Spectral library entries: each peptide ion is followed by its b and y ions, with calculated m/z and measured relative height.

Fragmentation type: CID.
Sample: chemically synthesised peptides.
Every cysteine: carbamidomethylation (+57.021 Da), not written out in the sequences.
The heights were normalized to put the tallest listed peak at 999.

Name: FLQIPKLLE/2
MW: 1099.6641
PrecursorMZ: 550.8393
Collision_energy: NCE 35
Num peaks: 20
261.145 356 y2
261.160 356 b2
300.192 65 y5++
364.229 4 b6++
374.229 20 y3
389.218 502 b3
420.763 362 y7++
420.771 362 b7++
477.305 184 y8++
477.313 184 b8++
502.302 541 b4
502.324 541 y4
599.355 999 b5
599.376 999 y5
712.460 550 y6
727.450 17 b6
840.519 721 y7
840.534 721 b7
953.603 529 y8
953.618 529 b8

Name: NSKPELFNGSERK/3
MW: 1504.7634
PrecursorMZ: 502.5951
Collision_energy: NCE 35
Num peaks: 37
147.113 9 y1
152.111 9 y2++
202.082 18 b2
214.119 3 b4++
260.148 18 y4++
288.659 43 y5++
303.214 81 y2
330.177 15 b3
335.182 14 b6++
345.680 98 y6++
408.716 21 b7++
419.214 55 y7++
427.230 12 b4
432.257 46 y3
465.738 51 b8++
475.756 126 y8++
494.248 459 b9++
519.289 64 y4
537.764 13 b10++
540.278 29 y9++
556.273 54 b5
576.310 176 y5
588.804 999 y10++
602.286 29 b11++
652.852 176 y11++
669.357 138 b6
680.336 46 b12++
690.353 202 y6
696.367 122 y12++
816.425 58 b7
837.421 24 y7
930.468 11 b8
950.505 9 y8
987.489 3 b9
1074.521 1 b10
1079.548 3 y9
1176.601 2 y10

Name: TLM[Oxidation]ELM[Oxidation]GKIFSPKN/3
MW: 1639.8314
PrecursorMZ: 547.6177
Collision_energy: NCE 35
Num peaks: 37
179.608 1 y3++
215.139 84 b2
223.124 1 y4++
261.156 9 y2
296.658 5 y5++
353.200 8 y6++
358.208 31 y3
362.174 13 b3
417.248 5 y7++
445.241 59 y4
445.758 59 y8++
468.730 37 b8++
491.217 16 b4
519.276 54 y9++
525.272 50 b9++
575.818 48 y10++
592.309 78 y5
598.806 21 b10++
604.301 13 b5
640.339 132 y11++
642.322 15 b11++
690.849 3 b12++
705.393 143 y6
713.857 999 y12++
751.336 15 b6
754.896 18 b13++
770.399 18 y13++
808.358 6 b7
833.488 3 y7
890.509 4 y8
936.453 17 b8
1037.545 2 y9
1049.537 9 b9
1150.629 1 y10
1196.605 5 b10
1283.637 7 b11
1380.690 1 b12

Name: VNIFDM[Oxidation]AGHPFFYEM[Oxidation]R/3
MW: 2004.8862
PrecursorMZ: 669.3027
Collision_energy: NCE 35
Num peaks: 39
214.119 92 b2
226.102 1 y3++
307.634 1 y4++
322.154 10 y2
327.203 66 b3
381.168 2 y5++
451.197 3 y3
474.271 16 b4
501.229 7 b9++
503.229 42 y7++
549.755 1 b10++
571.758 53 y8++
589.298 20 b5
600.269 52 y9++
614.260 15 y4
623.290 7 b11++
635.787 50 y10++
696.824 2 b12++
709.305 90 y11++
736.333 13 b6
761.329 15 y5
766.818 409 y12++
778.356 4 b13++
807.371 9 b7
840.353 999 y13++
842.877 19 b14++
864.392 22 b8
896.895 695 y14++
908.397 5 y6
916.395 3 b15++
953.916 78 y15++
1001.451 12 b9
1005.450 25 y7
1142.509 1 y8
1199.530 2 y9
1245.572 1 b11
1270.567 1 y10
1392.641 1 b12
1532.630 1 y12

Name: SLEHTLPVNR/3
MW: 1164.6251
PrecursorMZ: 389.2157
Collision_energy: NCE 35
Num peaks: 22
145.085 1 y2++
175.119 93 y1
201.123 143 b2
243.145 999 y4++
284.640 8 b5++
289.162 93 y2
299.687 10 y5++
330.166 3 b3
341.182 733 b6++
350.211 9 y6++
418.741 11 y7++
439.243 29 b8++
467.225 29 b4
483.262 476 y8++
485.283 965 y4
496.264 5 b9++
539.804 38 y9++
568.273 46 b5
598.367 6 y5
681.357 263 b6
699.415 7 y6
778.409 1 b7

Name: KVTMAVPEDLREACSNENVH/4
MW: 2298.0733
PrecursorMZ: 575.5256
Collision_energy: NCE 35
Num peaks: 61
165.113 1 b3++
185.098 1 y3++
228.171 2 b2
255.145 1 y2
266.152 3 b5++
306.640 4 y5++
315.686 31 b6++
329.218 1 b3
350.156 4 y6++
364.212 5 b7++
369.188 7 y3
428.733 5 b8++
430.172 5 y7++
457.243 4 b12+++
460.259 7 b4
465.690 3 y8++
480.922 11 b13+++
481.881 6 y12+++
486.247 8 b9++
498.231 17 y4
524.895 4 y13+++
530.212 5 y9++
531.296 99 b5
534.266 6 b14+++
542.789 5 b10++
557.246 999 y14+++
563.276 9 b15+++
590.269 21 y15+++
601.291 6 b16+++
608.262 11 y10++
612.274 15 y5
620.840 3 b11++
630.364 290 b6
644.305 22 b17+++
657.628 4 y17+++
664.804 10 y11++
682.319 5 b18+++
685.361 14 b12++
691.311 4 y18+++
699.306 19 y6
715.342 7 b19+++
720.879 29 b13++
722.318 44 y12++
724.333 7 y19+++
727.417 4 b7
786.839 31 y13++
800.895 22 b14++
835.365 331 y14++
856.460 2 b8
859.336 6 y7
884.900 1 y15++
901.432 4 b16++
920.418 1 y16++
930.373 1 y8
965.953 1 b17++
971.487 3 b9
1022.975 1 b18++
1059.416 1 y9
1084.571 1 b10
1369.714 1 b12
1440.752 1 b13

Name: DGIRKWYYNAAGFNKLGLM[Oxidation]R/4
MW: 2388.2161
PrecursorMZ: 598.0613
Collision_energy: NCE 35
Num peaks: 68
173.056 5 b2
175.119 62 y1
190.783 7 b5+++
218.123 12 y3++
221.624 1 b4++
245.151 32 y6+++
252.810 24 b6+++
283.165 14 y7+++
286.140 46 b3
303.176 152 y5++
322.154 61 y2
332.188 29 y8+++
351.195 12 y9+++
367.223 86 y6++
374.874 32 y10+++
378.711 79 b6++
398.553 51 y11+++
399.533 33 b9+++
423.212 54 b10+++
424.245 96 y7++
435.238 89 y3
436.568 39 y12+++
442.241 125 b4
446.891 73 b11+++
460.243 145 b7++
465.898 66 b12+++
492.260 999 y4
497.779 99 y8++
526.289 314 y9++
541.775 912 b8++
545.277 303 y14+++
561.808 747 y10++
605.344 374 y5
607.303 89 y15+++
633.328 523 b16+++
634.315 261 b10++
652.336 109 b17+++
654.348 825 y12++
669.833 205 b11++
698.344 252 b12++
733.439 248 y6
735.880 458 y13++
739.042 210 b19+++
739.730 210 y18+++
756.415 156 b6
758.737 179 y19+++
771.878 278 b13++
817.411 201 y14++
828.900 447 b14++
847.482 87 y7
892.947 507 b15++
910.451 20 y15++
919.478 72 b7
949.489 23 b16++
974.499 29 y16++
994.550 20 y8
1034.542 22 b18++
1051.572 25 y9
1052.549 27 y17++
1082.542 33 b8
1109.091 4 y18++
1137.602 3 y19++
1193.646 5 y11
1196.585 20 b9
1267.622 6 b10
1338.659 6 b11
1395.680 4 b12
1542.749 4 b13

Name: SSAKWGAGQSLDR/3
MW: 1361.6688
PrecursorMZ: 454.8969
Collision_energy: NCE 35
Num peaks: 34
175.071 271 b2
175.119 271 y1
202.119 6 y3++
245.635 74 y4++
246.108 74 b3
280.645 18 b5++
290.146 143 y2
309.664 180 y5++
338.175 189 y6++
344.674 57 b7++
373.185 129 b8++
374.203 356 b4
402.204 48 y8++
403.230 407 y3
437.214 763 b9++
480.730 223 b10++
490.262 972 y4
495.244 124 y9++
537.272 58 b11++
559.291 221 y10++
560.283 221 b5
594.786 999 b12++
594.810 999 y11++
617.304 94 b6
618.321 132 y5
638.326 133 y12++
675.342 97 y6
688.341 236 b7
745.363 162 b8
746.379 64 y7
803.401 10 y8
873.421 30 b9
960.453 3 b10
989.480 9 y9

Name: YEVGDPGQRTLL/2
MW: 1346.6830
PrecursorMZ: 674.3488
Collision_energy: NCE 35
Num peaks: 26
245.186 57 y2
293.113 331 b2
344.211 4 y6++
346.234 8 y3
392.182 152 b3
449.203 33 b4
450.251 21 y8++
478.762 13 y9++
502.335 93 y4
528.296 322 y10++
552.259 152 b10++
564.230 590 b5
592.817 26 y11++
608.801 724 b11++
630.393 84 y5
661.283 10 b6
687.415 29 y6
718.304 22 b7
784.468 999 y7
846.363 41 b8
899.495 57 y8
956.516 263 y9
1002.464 29 b9
1055.584 150 y10
1103.512 99 b10
1216.596 23 b11

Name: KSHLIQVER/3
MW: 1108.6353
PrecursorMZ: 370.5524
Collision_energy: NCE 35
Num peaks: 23
152.584 1 y2++
175.119 166 y1
177.100 5 b3++
202.119 25 y3++
216.134 9 b2
233.642 30 b4++
266.148 125 y4++
290.184 597 b5++
304.162 145 y2
322.690 215 y5++
353.193 164 b3
354.214 245 b6++
379.232 36 y6++
403.230 557 y3
447.761 32 y7++
466.277 229 b4
468.269 58 b8++
491.277 181 y8++
531.289 999 y4
579.361 77 b5
644.373 49 y5
707.420 9 b6
757.457 8 y6

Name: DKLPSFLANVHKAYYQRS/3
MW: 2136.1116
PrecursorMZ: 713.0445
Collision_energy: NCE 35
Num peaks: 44
244.129 88 b2
262.151 5 y2
271.153 6 b5++
277.140 7 y4++
357.213 265 b3
390.210 11 y3
394.190 3 y6++
401.229 7 b7++
454.266 9 b4
458.238 15 y7++
526.767 31 y8++
541.298 10 b5
543.303 6 b10++
553.273 36 y4
576.301 19 y9++
611.833 36 b11++
668.841 69 y11++
675.880 95 b12++
688.366 45 b6
716.336 26 y5
725.383 76 y12++
787.373 114 y6
792.930 25 b14++
798.918 78 y13++
801.451 20 b7
842.434 112 y14++
872.488 30 b8
874.462 21 b15++
915.468 67 y7
938.491 27 b16++
947.502 999 y16++
986.531 5 b9
1011.550 8 y17++
1016.542 14 b17++
1052.527 46 y8
1085.599 11 b10
1151.596 8 y9
1222.658 10 b11
1265.639 11 y10
1336.676 9 y11
1350.753 1 b12
1449.760 1 y12
1596.828 1 y13
1683.860 1 y14

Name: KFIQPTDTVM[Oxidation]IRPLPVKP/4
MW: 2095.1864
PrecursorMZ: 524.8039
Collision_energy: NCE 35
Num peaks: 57
172.121 3 y3++
195.131 4 b3++
220.647 3 y4++
244.166 22 y2
259.160 45 b4++
269.513 7 y7+++
276.171 19 b2
277.189 7 y5++
307.687 13 b5++
325.715 44 y6++
343.234 8 y3
356.220 17 y9+++
358.211 442 b6++
389.242 131 y10+++
389.255 131 b3
403.766 21 y7++
415.724 49 b7++
440.287 55 y4
460.308 79 y8++
461.267 78 y12+++
466.248 70 b8++
482.931 105 b12+++
494.950 61 y13+++
527.301 134 y14+++
533.826 292 y9++
552.976 49 b14+++
553.371 49 y5
583.360 150 y10++
585.327 25 b15+++
589.300 47 b10++
614.366 25 b5
618.350 26 b16+++
633.884 270 y11++
645.842 55 b11++
661.048 116 b17+++
691.397 999 y12++
715.414 72 b6
723.892 80 b12++
741.921 36 y13++
772.419 23 b13++
790.447 127 y14++
806.525 6 y7
828.961 16 b14++
830.441 16 b7
854.477 26 y15++
877.487 16 b15++
911.019 36 y16++
919.609 237 y8
927.021 28 b16++
931.488 13 b8
984.553 1 y17++
1030.557 2 b9
1177.592 1 b10
1266.760 1 y11
1290.676 1 b11
1381.787 1 y12
1446.777 1 b12